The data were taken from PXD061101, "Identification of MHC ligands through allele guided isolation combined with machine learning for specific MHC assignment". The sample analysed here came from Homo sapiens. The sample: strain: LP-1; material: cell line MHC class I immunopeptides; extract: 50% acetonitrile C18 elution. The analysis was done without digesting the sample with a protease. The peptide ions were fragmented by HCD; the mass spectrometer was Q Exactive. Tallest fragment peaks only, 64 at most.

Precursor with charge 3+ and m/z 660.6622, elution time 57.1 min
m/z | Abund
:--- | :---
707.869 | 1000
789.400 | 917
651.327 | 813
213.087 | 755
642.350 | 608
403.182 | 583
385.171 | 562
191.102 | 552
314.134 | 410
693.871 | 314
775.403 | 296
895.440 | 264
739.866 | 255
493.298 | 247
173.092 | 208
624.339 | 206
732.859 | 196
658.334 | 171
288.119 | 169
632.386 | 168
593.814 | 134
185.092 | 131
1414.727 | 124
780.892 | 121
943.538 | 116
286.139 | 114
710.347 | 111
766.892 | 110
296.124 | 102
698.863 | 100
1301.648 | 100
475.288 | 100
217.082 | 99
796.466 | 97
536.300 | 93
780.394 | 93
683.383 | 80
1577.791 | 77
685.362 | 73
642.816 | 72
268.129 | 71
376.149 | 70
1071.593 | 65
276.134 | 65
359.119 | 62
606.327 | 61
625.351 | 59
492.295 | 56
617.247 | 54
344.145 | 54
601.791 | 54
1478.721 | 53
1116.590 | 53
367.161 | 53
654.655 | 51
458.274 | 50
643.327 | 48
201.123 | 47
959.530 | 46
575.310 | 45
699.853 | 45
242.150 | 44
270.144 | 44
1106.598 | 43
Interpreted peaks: y2-H2O = 173.092, int(PD-CO) = 185.092, y2 = 191.102, int(PD) = 213.087, int(DT) = 217.082, int(FQ) = 276.134, y3-H2O = 288.119, int(PDT-H2O) = 296.124, int(PDT) = 314.134, int(DDL) = 344.145, int(QDD) = 359.119, int(YPD) = 376.149, y4-H2O = 385.171, y4 = 403.182, b9²⁺ = 536.300, b10²⁺ = 593.814, b11-NH3²⁺ = 642.816, b11²⁺ = 651.327, parent-H2O³⁺ = 654.655, b6 = 683.383, b12-H2O²⁺ = 698.863, b12²⁺ = 707.869, b13-H2O²⁺ = 780.394, b13-NH3²⁺ = 780.892, b13²⁺ = 789.400, b7 = 796.466, b15²⁺ = 895.440, b8 = 943.538, b9 = 1071.593, b11 = 1301.648, b12 = 1414.727, b13 = 1577.791
Candidate sequences:
1. VPRKSDLFQDDLYPDTA, 0.99
Modified residues: none
Chemical formula: C88H134N22O30
Calculated monoisotopic mass: 1978.9636 Da
Intensity explained: 68%
Bond coverage: 9 of 16
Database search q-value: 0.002
Residues whose order the peaks leave open: V1-D6, P14-D15, T16-A17